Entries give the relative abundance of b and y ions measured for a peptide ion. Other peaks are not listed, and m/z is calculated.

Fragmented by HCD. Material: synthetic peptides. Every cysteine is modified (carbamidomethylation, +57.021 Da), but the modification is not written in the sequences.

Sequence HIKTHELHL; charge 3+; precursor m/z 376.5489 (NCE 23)
132.102   310 = y1 | 240.650   25 = b4(2+) | 251.150   246 = b2 | 269.161   118 = y2 | 309.180   222 = b5(2+) | 324.677   122 = y5(2+) | 373.701   131 = b6(2+) | 375.201   58 = y6(2+) | 379.245   26 = b3 | 382.245   74 = y3 |
430.243   173 = b7(2+) | 439.248   246 = y7(2+) | 480.293   60 = b4 | 495.790   362 = y8(2+) | 498.772   999 = b8(2+) | 511.287   167 = y4 | 648.346   75 = y5 | 746.394   162 = b6 | 749.394   76 = y6 | 859.478   125 = b7

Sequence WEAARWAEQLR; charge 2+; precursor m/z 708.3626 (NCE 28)
175.119   380 = y1 | 288.203   16 = y2 | 316.129   139 = b2 | 387.166   53 = b3 | 416.262   310 = y3 | 458.203   16 = b4 | 515.283   23 = y8(2+) | 545.304   47 = y4 | 550.802   999 = y9(2+) | 564.765   51 = b9(2+) |
614.305   112 = b5 | 615.323   49 = y10(2+) | 616.341   88 = y5 | 621.307   15 = b10(2+) | 800.384   17 = b6 | 802.421   217 = y6 | 871.421   44 = b7 | 1000.464   300 = b8 | 1128.522   115 = b9 | 1241.606   190 = b10

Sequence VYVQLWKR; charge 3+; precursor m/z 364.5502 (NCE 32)
175.119   999 = y1 | 245.150   52 = y3(2+) | 263.139   192 = b2 | 301.692   101 = y4(2+) | 303.214   304 = y2 | 365.722   89 = y5(2+) | 415.256   104 = y6(2+) | 489.293   625 = y3 | 602.377   884 = y4 | 730.436   885 = y5 |
829.504   128 = y6

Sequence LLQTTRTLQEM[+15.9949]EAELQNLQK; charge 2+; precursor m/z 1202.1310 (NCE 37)
147.113   402 = y1 | 227.175   315 = b2 | 275.171   759 = y2 | 355.234   250 = b3 | 388.255   763 = y3 | 502.298   934 = y4 | 630.357   478 = y5 | 666.353   243 = b11(2+) | 713.430   456 = b6 | 743.441   352 = y6 |
814.478   428 = b7 | 927.562   684 = b8 | 1055.621   946 = b9 | 1184.663   999 = b10 | 1331.699   247 = b11 | 1660.821   399 = b14

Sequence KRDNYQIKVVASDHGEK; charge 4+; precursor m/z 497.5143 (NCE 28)
147.113   808 = y1 | 235.622   395 = y4(2+) | 293.135   103 = y5(2+) | 333.177   446 = y3 | 336.651   144 = y6(2+) | 357.193   90 = y10(3+) | 372.170   151 = y7(2+) | 382.552   127 = b9(3+) | 394.887   95 = y11(3+) | 400.230   151 = b3 |
403.201   268 = b6(2+) | 415.575   246 = b10(3+) | 421.704   277 = y8(2+) | 459.743   361 = b7(2+) | 468.265   102 = b12(3+) | 471.238   411 = y9(2+) | 491.928   999 = y13(3+) | 506.607   151 = b13(3+) | 514.273   113 = b4 | 523.791   552 = b8(2+) |
535.285   598 = y10(2+) | 552.294   368 = b14(3+) | 568.285   133 = y15(3+) | 571.301   173 = b15(3+) | 573.325   687 = b9(2+) | 585.263   129 = y5 | 591.828   211 = y11(2+) | 614.315   796 = b16(3+) | 620.318   909 = y16(3+) | 622.859   142 = b10(2+) |
672.295   559 = y6 | 701.894   120 = b12(2+) | 743.332   693 = y7 | 759.407   633 = b13(2+) | 805.395   204 = b6 | 842.400   332 = y8 | 918.479   266 = b7 | 941.469   189 = y9